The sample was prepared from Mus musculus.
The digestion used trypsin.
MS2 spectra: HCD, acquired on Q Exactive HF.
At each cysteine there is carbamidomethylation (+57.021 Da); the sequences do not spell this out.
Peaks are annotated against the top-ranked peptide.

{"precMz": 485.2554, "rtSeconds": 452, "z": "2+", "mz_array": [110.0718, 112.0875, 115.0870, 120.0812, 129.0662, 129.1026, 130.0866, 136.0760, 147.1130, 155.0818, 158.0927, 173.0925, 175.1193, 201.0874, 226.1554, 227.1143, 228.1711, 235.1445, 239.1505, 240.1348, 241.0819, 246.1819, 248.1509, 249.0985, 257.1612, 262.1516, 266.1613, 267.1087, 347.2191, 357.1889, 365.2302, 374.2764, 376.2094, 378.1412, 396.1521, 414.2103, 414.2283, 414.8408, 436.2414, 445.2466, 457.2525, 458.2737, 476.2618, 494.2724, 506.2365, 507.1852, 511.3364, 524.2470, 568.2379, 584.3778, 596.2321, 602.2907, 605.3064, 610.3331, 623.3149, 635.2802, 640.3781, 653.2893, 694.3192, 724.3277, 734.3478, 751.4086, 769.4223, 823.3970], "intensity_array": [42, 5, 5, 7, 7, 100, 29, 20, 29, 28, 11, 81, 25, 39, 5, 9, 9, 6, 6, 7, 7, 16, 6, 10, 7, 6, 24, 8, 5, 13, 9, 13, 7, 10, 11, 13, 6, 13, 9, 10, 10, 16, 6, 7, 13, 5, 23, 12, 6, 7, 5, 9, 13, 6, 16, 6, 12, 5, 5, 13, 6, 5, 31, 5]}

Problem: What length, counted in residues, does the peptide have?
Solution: It contains 8 residues.

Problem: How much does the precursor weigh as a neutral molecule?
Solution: 968.496 Da, found by subtracting 1.00728 from the m/z and multiplying the difference by 2.

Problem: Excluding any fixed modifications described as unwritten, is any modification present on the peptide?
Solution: No, nothing to report.

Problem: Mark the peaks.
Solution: [(147.11, "y1 +K"), (246.18, "y2 +V"), (374.28, "y3 +K"), (267.11, "b2 +HE"), (396.15, "b3 +E"), (596.23, "b5 +EA"), (724.33, "b6 +K"), (823.40, "b7 +V"), (129.10, "y1-18"), (130.09, "y1-17"), (228.17, "y2-18"), (249.10, "b2-18"), (378.14, "b3-18"), (507.19, "b4-18"), (568.24, "a5"), (110.07, "Imm-H")]

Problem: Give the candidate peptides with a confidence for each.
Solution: HEEEAKVK (prob. 95%)

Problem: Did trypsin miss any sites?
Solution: The enzyme failed to cut after K6, giving a count of 1.

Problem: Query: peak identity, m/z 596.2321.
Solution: What appears at m/z 596.2321 is b5, namely the first 5 residues (HEEEA), charge 1+.

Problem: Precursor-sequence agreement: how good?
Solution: Error +3.6 ppm vs. calculated m/z 485.2536.